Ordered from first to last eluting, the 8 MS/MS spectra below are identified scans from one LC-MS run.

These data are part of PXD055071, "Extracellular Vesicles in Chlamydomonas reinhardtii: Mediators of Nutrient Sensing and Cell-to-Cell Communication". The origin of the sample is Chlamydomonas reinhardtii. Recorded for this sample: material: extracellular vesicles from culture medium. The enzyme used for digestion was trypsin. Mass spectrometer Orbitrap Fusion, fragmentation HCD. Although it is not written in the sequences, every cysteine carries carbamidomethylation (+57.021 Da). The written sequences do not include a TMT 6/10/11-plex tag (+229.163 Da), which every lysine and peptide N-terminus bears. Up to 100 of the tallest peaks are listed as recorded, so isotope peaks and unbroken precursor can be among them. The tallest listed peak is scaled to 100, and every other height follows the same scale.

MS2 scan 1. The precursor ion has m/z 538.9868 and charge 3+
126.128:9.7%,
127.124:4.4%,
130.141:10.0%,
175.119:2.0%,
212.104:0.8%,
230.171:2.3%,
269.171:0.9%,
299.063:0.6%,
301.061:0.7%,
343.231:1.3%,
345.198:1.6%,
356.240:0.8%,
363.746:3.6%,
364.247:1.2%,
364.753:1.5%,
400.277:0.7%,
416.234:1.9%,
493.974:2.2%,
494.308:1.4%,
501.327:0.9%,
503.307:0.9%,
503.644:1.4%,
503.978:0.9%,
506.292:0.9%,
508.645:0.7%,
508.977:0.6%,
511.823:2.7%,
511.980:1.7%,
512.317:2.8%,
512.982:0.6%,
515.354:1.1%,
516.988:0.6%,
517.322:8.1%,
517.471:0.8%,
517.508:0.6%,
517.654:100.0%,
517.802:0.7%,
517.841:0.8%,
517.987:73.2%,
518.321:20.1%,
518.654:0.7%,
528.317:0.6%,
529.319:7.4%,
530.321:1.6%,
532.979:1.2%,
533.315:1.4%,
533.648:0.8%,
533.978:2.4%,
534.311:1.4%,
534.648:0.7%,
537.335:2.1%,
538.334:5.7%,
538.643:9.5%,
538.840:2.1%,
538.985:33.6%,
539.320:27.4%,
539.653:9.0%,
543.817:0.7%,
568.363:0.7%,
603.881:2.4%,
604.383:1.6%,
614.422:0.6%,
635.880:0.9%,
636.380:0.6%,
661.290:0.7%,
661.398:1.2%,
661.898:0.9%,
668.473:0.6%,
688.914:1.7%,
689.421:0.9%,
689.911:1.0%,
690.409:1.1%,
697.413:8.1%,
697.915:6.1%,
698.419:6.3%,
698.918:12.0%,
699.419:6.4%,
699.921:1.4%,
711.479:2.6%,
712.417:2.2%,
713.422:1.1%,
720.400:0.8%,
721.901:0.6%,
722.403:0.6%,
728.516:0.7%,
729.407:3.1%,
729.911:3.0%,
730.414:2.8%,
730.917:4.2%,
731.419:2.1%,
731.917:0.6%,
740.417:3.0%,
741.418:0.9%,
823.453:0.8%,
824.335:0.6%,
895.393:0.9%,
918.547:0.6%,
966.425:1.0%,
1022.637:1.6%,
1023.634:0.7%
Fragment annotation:
reporter 126.128
reporter 127.124
reporter 130.141
y1 175.119
tag ion 230.171
b1 345.198
y4-NH3++ 356.240
b2 416.234
a3 501.327
y7-CH4SO++ 511.823
y2-NH3 515.354
prec-CH4SO+++ 517.654
prec-CH4SO+++ isotope 517.987
prec-CH4SO+++ 2nd isotope 518.321
prec-CH4SO+++ 3rd isotope 518.654
b3 529.319
b3 isotope 530.321
prec-H2O+++ 532.979
prec-NH3+++ 533.315
prec-NH3+++ isotope 533.648
prec+++ 538.985
prec+++ isotope 539.320
prec+++ 2nd isotope 539.653
y7++ 543.817
y9-CH4SO++ 603.881
y9-CH4SO++ isotope 604.383
y3-NH3 614.422
y9++ 635.880
y9++ isotope 636.380
y4-NH3 711.479
a5 712.417
a5 isotope 713.422
b5-H2O 722.403
b5 740.417
b5 isotope 741.418
b6-CH4SO 823.453
y7-CH4SO 1022.637
y7-CH4SO isotope 1023.634
ID: DALPNM(ox)PVKR - highly likely
Theoretical neutral mass: 1613.9329 Da | Share of listed intensity explained: 72% | Residues the ladder does not order: P4-N5, M6-K9

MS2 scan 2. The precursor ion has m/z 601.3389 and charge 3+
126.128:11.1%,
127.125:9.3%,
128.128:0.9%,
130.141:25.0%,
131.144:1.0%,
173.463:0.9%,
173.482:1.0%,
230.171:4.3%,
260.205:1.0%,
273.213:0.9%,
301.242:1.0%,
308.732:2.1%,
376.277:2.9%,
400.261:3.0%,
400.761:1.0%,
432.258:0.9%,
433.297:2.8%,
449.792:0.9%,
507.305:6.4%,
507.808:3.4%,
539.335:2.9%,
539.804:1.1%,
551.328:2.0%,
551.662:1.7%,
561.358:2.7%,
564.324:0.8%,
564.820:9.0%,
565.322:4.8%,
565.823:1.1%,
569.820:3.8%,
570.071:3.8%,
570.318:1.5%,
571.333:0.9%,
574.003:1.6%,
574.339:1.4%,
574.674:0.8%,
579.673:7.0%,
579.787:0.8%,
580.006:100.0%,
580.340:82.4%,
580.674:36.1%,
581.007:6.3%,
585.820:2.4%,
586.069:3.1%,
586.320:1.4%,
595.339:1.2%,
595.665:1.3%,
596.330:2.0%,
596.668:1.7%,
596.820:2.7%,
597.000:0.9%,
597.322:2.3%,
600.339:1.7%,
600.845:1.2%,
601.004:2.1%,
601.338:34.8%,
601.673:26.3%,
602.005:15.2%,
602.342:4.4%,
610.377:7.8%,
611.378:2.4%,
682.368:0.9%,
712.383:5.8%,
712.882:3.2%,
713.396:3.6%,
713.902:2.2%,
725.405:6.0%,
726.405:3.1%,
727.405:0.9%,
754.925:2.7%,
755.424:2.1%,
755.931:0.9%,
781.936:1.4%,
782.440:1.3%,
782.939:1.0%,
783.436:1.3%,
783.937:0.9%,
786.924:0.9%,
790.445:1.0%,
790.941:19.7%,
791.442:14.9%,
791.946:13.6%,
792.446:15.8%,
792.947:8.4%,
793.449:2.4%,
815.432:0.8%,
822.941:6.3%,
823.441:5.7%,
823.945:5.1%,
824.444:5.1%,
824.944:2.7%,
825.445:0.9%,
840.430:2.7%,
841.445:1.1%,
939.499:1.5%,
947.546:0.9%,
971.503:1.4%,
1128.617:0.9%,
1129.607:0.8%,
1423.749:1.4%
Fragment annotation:
reporter 126.128
reporter 127.125
reporter 128.128
reporter 130.141
reporter 131.144
tag ion 230.171
y1 376.277
b3++ 432.258
y2 539.335
prec-CH4SO+++ 580.006
prec-CH4SO+++ isotope 580.340
prec-CH4SO+++ 2nd isotope 580.674
prec-CH4SO+++ 3rd isotope 581.007
prec-H2O+++ 595.339
prec-NH3+++ 595.665
b6++ 596.820
b6++ isotope 597.322
prec+++ 601.338
prec+++ isotope 601.673
prec+++ 2nd isotope 602.005
prec+++ 3rd isotope 602.342
y3 610.377
y3 isotope 611.378
y8++ 713.396
y8++ isotope 713.902
y4 725.405
y4 isotope 726.405
y4 2nd isotope 727.405
y5 840.430
y6 939.499
ID: M(ox)KEVDDAYK - highly likely
Theoretical neutral mass: 1800.9900 Da | Share of listed intensity explained: 65% | Residues the ladder does not order: K2-E3

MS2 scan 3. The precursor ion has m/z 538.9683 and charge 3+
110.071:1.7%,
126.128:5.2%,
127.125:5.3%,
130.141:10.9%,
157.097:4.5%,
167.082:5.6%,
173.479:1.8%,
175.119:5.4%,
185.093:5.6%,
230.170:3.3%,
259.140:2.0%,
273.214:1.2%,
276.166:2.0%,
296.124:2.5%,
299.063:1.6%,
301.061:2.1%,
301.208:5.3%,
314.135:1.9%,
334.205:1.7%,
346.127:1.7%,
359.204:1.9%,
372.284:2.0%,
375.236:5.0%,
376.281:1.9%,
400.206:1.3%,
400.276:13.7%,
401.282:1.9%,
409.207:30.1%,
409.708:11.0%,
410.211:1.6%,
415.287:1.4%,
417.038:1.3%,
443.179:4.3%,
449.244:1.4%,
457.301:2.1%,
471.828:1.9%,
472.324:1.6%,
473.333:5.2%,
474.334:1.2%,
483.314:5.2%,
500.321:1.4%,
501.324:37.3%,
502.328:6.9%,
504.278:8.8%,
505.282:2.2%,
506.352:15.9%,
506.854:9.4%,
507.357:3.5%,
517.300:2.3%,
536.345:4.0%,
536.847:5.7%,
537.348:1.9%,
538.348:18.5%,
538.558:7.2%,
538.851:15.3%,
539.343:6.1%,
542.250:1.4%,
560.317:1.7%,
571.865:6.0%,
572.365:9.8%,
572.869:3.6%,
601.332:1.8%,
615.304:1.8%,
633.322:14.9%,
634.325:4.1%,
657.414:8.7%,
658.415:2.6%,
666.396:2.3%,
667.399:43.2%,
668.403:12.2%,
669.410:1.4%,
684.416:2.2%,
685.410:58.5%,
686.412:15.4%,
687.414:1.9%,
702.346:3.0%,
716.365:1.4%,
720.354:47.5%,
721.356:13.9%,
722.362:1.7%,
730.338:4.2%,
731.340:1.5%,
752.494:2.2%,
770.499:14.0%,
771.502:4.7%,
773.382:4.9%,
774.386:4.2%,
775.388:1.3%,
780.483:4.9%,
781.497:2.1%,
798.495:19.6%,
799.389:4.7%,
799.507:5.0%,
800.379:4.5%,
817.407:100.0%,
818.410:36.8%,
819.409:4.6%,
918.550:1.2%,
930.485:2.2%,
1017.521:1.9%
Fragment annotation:
reporter 126.128
reporter 127.125
reporter 130.141
int PS-CO 157.097
int PS-H2O 167.082
y1 175.119
int PS 185.093
tag ion 230.170
y2-NH3 259.140
a1 273.214
y2 276.166
int PSE-H2O 296.124
b1 301.208
int PSE 314.135
int SEE 346.127
a2 372.284
y3 375.236
b2 400.276
b2 isotope 401.282
y7++ 409.207
y7++ isotope 409.708
y7++ 2nd isotope 410.211
int PSEE 443.179
a3 473.333
a3 isotope 474.334
b3-H2O 483.314
b3 501.324
b3 isotope 502.328
y4 504.278
y4 isotope 505.282
int PSEEV 542.250
y5 633.322
y5 isotope 634.325
a5 657.414
a5 isotope 658.415
b5-H2O 667.399
b5-H2O isotope 668.403
b5-H2O 2nd isotope 669.410
b5 685.410
b5 isotope 686.412
b5 2nd isotope 687.414
y6-H2O 702.346
y6 720.354
y6 isotope 721.356
y6 2nd isotope 722.362
a6 770.499
a6 isotope 771.502
b6-H2O 780.483
b6 798.495
y7-H2O 799.389
y7-NH3 800.379
y7 817.407
y7 isotope 818.410
y7 2nd isotope 819.409
y8 930.485
y9 1017.521
ID: AVTPSLPSEEVTR - almost certain
Theoretical neutral mass: 1613.8827 Da | Share of listed intensity explained: 78% | Residues the ladder does not order: none

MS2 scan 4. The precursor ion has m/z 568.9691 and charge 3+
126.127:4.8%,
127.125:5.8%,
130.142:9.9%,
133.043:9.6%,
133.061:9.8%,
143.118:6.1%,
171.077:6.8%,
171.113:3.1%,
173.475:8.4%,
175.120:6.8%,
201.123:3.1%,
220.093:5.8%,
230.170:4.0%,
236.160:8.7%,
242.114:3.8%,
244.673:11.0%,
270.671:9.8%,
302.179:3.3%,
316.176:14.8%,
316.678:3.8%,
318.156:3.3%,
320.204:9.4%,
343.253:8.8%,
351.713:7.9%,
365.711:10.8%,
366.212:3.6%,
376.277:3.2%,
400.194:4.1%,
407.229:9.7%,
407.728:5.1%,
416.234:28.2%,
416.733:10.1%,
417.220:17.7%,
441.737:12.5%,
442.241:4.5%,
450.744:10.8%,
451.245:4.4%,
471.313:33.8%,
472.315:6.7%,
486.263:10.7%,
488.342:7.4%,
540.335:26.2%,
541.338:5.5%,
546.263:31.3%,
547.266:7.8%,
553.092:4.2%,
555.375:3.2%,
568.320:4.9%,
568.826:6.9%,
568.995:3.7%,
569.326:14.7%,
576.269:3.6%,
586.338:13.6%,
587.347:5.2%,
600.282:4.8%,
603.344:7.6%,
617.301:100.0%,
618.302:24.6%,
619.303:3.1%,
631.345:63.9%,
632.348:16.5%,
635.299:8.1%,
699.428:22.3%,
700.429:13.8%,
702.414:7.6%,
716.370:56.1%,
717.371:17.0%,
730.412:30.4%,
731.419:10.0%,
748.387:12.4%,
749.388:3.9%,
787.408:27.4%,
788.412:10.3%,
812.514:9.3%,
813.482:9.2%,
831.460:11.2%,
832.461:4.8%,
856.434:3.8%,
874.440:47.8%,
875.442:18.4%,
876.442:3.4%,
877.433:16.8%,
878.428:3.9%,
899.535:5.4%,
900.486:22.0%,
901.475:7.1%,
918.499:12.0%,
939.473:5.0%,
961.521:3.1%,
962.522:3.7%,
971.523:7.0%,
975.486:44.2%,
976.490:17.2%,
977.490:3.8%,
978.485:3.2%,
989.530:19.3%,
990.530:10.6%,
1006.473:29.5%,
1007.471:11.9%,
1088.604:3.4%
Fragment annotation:
reporter 126.127
reporter 127.125
reporter 130.142
imm(C(cam)) 133.043
int AV-CO 143.118
int AV 171.113
y1 175.120
int VT 201.123
tag ion 230.170
b1 343.253
y3-NH3 400.194
y3 417.220
b2 471.313
b2 isotope 472.315
y4 546.263
y4 isotope 547.266
a3 603.344
y5 617.301
y5 isotope 618.302
y5 2nd isotope 619.303
b3 631.345
b3 isotope 632.348
a4 702.414
y6 716.370
y6 isotope 717.371
b4 730.412
b4 isotope 731.419
y7 787.408
y7 isotope 788.412
b5 831.460
b5 isotope 832.461
y8-H2O 856.434
y8 874.440
y8 isotope 875.442
y8 2nd isotope 876.442
b6-H2O 900.486
b6 918.499
b7-H2O 971.523
y9 975.486
y9 isotope 976.490
y9 2nd isotope 977.490
y9 3rd isotope 978.485
b7 989.530
b7 isotope 990.530
b8 1088.604
ID: LQCVTSAVAENQR - almost certain
Theoretical neutral mass: 1703.8828 Da | Share of listed intensity explained: 61% | Residues the ladder does not order: N11-Q12

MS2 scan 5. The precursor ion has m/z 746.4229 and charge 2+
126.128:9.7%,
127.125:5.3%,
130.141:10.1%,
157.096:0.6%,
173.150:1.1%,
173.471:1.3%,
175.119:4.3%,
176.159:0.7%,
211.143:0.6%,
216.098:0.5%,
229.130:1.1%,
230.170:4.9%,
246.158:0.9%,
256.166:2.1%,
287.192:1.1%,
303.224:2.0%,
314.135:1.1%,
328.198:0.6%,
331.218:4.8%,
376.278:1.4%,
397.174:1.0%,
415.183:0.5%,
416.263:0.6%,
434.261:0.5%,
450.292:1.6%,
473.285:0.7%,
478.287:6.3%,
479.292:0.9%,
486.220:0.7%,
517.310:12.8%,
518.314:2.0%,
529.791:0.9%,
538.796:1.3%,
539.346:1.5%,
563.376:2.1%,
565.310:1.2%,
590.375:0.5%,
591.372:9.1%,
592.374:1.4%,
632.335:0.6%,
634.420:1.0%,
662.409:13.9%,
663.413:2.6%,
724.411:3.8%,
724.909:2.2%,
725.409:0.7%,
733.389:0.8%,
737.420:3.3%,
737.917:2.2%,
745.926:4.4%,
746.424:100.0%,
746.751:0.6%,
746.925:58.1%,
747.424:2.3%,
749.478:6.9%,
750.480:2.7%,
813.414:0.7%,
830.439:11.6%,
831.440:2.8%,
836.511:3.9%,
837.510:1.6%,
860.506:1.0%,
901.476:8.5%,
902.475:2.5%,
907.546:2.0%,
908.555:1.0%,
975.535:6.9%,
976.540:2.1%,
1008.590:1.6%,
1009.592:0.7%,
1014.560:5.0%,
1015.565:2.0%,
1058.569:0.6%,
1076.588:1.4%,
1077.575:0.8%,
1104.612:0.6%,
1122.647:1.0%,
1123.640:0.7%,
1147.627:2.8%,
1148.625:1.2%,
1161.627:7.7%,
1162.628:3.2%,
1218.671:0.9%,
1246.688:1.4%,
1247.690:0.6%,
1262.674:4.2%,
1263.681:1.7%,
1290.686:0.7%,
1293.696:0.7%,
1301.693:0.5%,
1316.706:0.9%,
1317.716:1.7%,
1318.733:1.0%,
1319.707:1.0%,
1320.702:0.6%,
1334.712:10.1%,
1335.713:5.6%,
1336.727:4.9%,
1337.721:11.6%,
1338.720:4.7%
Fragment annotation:
reporter 126.128
reporter 127.125
reporter 130.141
y1 175.119
y2-NH3 229.130
tag ion 230.170
y2 246.158
a1 303.224
int PTD 314.135
y3-NH3 328.198
b1 331.218
int PTDT 415.183
y4 416.263
a2 450.292
b2 478.287
b2 isotope 479.292
int PTDTA 486.220
y5 517.310
y5 isotope 518.314
a3 563.376
b3 591.372
b3 isotope 592.374
y6 632.335
b4 662.409
b4 isotope 663.413
y7 733.389
prec-H2O++ 737.420
prec-H2O++ isotope 737.917
prec++ 746.424
prec++ isotope 746.925
prec++ 2nd isotope 747.424
y8-NH3 813.414
y8 830.439
y8 isotope 831.440
b6 860.506
y9 901.476
y9 isotope 902.475
b7 975.535
b7 isotope 976.540
y10 1014.560
y10 isotope 1015.565
b8-H2O 1058.569
b8 1076.588
b9 1147.627
b9 isotope 1148.625
y11 1161.627
y11 isotope 1162.628
b10 1246.688
b10 isotope 1247.690
b11 1317.716
ID: TFLAPTDTAVAR - almost certain
Theoretical neutral mass: 1490.8296 Da | Share of listed intensity explained: 76% | Residues the ladder does not order: none

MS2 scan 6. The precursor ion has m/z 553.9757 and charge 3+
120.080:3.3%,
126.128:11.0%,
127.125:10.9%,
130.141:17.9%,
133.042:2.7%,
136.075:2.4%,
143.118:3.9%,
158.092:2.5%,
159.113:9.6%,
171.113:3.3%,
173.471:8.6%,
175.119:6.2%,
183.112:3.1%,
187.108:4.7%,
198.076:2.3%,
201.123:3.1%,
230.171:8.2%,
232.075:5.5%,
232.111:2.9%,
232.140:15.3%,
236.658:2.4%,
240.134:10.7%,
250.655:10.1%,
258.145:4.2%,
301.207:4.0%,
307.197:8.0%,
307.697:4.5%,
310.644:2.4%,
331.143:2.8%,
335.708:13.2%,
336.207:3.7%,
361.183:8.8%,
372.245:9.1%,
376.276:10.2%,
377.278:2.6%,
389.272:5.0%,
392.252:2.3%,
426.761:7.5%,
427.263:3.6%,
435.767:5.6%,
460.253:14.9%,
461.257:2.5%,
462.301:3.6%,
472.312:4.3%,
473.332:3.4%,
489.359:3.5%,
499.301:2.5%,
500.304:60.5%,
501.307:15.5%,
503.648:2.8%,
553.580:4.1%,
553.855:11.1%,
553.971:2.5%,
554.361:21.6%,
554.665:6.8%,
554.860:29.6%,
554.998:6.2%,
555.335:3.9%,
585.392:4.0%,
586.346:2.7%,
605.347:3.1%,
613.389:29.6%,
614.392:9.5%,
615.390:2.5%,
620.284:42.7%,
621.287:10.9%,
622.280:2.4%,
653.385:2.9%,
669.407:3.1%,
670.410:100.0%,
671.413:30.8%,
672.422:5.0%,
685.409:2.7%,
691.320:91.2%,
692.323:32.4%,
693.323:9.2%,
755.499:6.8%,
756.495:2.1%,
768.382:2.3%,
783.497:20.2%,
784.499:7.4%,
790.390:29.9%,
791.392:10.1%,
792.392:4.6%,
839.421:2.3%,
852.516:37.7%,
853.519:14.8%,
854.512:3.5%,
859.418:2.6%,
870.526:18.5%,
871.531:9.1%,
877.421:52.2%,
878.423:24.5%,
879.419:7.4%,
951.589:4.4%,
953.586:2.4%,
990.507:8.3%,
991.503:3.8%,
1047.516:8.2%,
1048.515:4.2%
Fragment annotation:
reporter 126.128
reporter 127.125
reporter 130.141
imm(C(cam)) 133.042
int LG-CO 143.118
y1-NH3 158.092
int SV-CO 159.113
int LG 171.113
y1 175.119
int LS-H2O 183.112
int SV 187.108
int LS 201.123
tag ion 230.171
int AC 232.075
y2 232.140
int GLS-H2O 240.134
int GLS 258.145
b1 301.207
y5++ 310.644
int VAC 331.143
y3 361.183
b2 372.245
y4 460.253
y4 isotope 461.257
a3 472.312
b3 500.304
b3 isotope 501.307
prec+++ 553.971
a4 585.392
b4 613.389
b4 isotope 614.392
b4 2nd isotope 615.390
y5 620.284
y5 isotope 621.287
b5-NH3 653.385
b5 670.410
b5 isotope 671.413
b5 2nd isotope 672.422
y6 691.320
y6 isotope 692.323
y6 2nd isotope 693.323
a6 755.499
b6 783.497
b6 isotope 784.499
y7 790.390
y7 isotope 791.392
y7 2nd isotope 792.392
b7-H2O 852.516
b7-H2O isotope 853.519
y8-H2O 859.418
b7 870.526
b7 isotope 871.531
y8 877.421
y8 isotope 878.423
y8 2nd isotope 879.419
b8-H2O 951.589
y9 990.507
y9 isotope 991.503
ID: AAQLGLSVACVEGR - almost certain
Theoretical neutral mass: 1658.8977 Da | Share of listed intensity explained: 79% | Residues the ladder does not order: none

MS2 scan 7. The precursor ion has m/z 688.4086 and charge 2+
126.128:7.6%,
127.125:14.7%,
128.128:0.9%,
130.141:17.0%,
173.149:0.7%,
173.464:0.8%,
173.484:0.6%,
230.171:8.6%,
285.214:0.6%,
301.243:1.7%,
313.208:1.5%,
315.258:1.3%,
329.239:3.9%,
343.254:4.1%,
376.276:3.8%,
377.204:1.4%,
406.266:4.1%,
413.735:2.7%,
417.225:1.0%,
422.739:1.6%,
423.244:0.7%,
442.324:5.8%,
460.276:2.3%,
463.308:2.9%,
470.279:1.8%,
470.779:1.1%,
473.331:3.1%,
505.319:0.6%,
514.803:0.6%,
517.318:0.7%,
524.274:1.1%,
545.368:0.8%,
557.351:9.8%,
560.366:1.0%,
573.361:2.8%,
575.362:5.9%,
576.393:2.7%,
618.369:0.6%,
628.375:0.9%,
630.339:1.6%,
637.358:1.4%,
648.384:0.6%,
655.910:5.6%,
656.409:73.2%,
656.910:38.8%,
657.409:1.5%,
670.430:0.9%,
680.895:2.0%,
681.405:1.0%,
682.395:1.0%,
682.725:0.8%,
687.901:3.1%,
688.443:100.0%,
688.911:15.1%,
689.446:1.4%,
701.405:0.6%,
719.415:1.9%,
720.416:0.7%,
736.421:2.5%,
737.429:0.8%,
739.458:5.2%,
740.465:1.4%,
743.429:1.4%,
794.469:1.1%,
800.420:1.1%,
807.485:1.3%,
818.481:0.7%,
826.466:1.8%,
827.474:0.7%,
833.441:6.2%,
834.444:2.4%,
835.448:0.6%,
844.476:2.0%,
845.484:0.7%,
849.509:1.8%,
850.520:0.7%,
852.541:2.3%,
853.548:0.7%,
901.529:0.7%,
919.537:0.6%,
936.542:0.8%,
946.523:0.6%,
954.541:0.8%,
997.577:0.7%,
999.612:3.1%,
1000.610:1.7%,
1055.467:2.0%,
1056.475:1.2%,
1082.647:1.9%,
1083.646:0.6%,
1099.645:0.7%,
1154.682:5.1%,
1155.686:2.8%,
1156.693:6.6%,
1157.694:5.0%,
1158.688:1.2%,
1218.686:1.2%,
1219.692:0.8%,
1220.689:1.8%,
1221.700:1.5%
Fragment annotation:
reporter 126.128
reporter 127.125
reporter 128.128
reporter 130.141
tag ion 230.171
y1 376.276
b1 377.204
b2-CH4SO 460.276
y2 463.308
b2 524.274
b3-CH4SO 573.361
y3 576.393
b3 637.358
prec-CH4SO++ 656.409
prec-CH4SO++ isotope 656.910
prec-CH4SO++ 2nd isotope 657.409
b4-CH4SO 736.421
b4-CH4SO isotope 737.429
y4 739.458
y4 isotope 740.465
b4 800.420
b5-CH4SO 849.509
b5-CH4SO isotope 850.520
y5 852.541
y5 isotope 853.548
b6-CH4SO 936.542
y6 999.612
y6 isotope 1000.610
ID: M(ox)FIYLSK - highly likely
Theoretical neutral mass: 1374.7987 Da | Share of listed intensity explained: 45% | Residues the ladder does not order: none

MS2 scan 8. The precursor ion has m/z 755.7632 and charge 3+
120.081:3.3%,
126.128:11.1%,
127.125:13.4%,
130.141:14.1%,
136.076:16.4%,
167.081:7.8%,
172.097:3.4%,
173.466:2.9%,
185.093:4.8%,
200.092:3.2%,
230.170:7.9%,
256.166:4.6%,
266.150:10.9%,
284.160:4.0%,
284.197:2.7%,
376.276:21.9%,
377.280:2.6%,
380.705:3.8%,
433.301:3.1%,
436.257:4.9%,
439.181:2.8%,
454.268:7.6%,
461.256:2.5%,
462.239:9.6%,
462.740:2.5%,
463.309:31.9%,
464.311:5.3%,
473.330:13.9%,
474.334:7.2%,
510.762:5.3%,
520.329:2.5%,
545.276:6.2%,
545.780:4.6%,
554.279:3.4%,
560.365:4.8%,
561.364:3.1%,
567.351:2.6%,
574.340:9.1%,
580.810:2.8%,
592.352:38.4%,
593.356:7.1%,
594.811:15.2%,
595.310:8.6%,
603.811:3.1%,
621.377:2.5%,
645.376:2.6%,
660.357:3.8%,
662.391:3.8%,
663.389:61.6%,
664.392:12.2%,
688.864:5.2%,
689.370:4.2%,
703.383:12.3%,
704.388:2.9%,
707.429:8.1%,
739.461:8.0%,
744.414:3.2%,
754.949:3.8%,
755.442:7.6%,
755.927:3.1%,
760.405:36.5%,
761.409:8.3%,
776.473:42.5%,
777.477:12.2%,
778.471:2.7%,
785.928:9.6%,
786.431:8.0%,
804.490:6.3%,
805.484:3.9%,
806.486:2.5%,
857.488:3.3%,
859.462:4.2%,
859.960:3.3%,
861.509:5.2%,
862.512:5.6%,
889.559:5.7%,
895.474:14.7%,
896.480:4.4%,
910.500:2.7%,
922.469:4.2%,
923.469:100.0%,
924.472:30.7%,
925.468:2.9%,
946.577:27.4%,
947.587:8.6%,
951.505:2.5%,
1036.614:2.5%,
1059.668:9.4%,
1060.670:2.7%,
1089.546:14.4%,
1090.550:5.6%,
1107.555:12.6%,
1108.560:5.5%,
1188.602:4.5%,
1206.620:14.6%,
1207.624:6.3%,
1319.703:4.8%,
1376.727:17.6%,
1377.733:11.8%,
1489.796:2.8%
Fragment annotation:
reporter 126.128
reporter 127.125
reporter 130.141
imm(Y) 136.076
int PS-H2O 167.081
int PS 185.093
tag ion 230.170
int PSV-H2O 266.150
int PSV 284.160
int LGI 284.197
y1 376.276
y1 isotope 377.280
int PSVLG 454.268
b3 461.256
y2 463.309
y2 isotope 464.311
int PSVLGI 567.351
b4 574.340
y3 592.352
y3 isotope 593.356
y4-H2O 645.376
y4 663.389
y4 isotope 664.392
b5 703.383
b5 isotope 704.388
b6 760.405
b6 isotope 761.409
y5 776.473
y5 isotope 777.477
y6 889.559
a7 895.474
a7 isotope 896.480
b7 923.469
b7 isotope 924.472
b7 2nd isotope 925.468
y7 946.577
y7 isotope 947.587
y8 1059.668
y8 isotope 1060.670
b9-H2O 1089.546
b9-H2O isotope 1090.550
b9 1107.555
b9 isotope 1108.560
b10-H2O 1188.602
b10 1206.620
b10 isotope 1207.624
b11 1319.703
b12 1376.727
b12 isotope 1377.733
ID: SGSLEGYPSVLGIIAESK - almost certain
Theoretical neutral mass: 2264.2670 Da | Share of listed intensity explained: 74% | Residues the ladder does not order: S1-S3, P8-S9